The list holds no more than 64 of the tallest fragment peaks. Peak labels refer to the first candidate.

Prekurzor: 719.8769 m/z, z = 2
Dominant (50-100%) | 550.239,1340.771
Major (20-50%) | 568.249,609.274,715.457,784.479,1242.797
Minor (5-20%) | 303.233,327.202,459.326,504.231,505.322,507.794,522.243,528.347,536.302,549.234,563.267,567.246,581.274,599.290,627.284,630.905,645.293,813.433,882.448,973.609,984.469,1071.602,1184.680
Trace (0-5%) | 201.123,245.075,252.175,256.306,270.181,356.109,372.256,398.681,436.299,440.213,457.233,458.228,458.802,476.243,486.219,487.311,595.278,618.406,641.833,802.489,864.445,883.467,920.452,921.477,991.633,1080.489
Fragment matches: [(715.457, "y7-H3PO4"), (1184.680, "y11-H3PO4"), (536.302, "y10-H3PO4^2"), (882.448, "y8-H3PO4"), (303.233, "internal-LGK(+4)"), (528.347, "b6-H3PO4"), (505.322, "y5-H3PO4"), (327.202, "b4"), (507.794, "y9-H3PO4^2"), (459.326, "b5"), (1071.602, "y10-H3PO4"), (813.433, "y7"), (436.299, "y4"), (270.181, "b3"), (252.175, "y2"), (641.833, "y11^2"), (618.406, "y6-H3PO4")]
Suggested sequence: GVLGK(+4)S(ph)PLS(ph)ALAR(+6)
Conf.: very strong, 99%
Precursor error: +0.1 ppm
Matched intensity: 25%
Cleavages seen: 7 of 12
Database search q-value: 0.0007
Protein: Myb-binding protein 1A (MYBBP1A, Q9BQG0)
Location: 1285-1297
Neutral mass: 1437.739 Da
Order not shown by the fragments: G1-V2, P7-S9, A10-L11, A12-R13

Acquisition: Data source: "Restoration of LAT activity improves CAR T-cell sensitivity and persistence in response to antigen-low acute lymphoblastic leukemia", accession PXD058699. Derived from Homo sapiens. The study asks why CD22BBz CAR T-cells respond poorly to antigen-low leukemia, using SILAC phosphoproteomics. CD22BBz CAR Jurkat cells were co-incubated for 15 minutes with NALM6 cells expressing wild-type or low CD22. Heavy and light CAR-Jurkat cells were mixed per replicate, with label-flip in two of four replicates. The digest was prepared with trypsin. Instrument of acquisition: Q Exactive HF-X. Peaks come from MaxQuant's processed lists, in which most multiply charged fragments are given as 1+.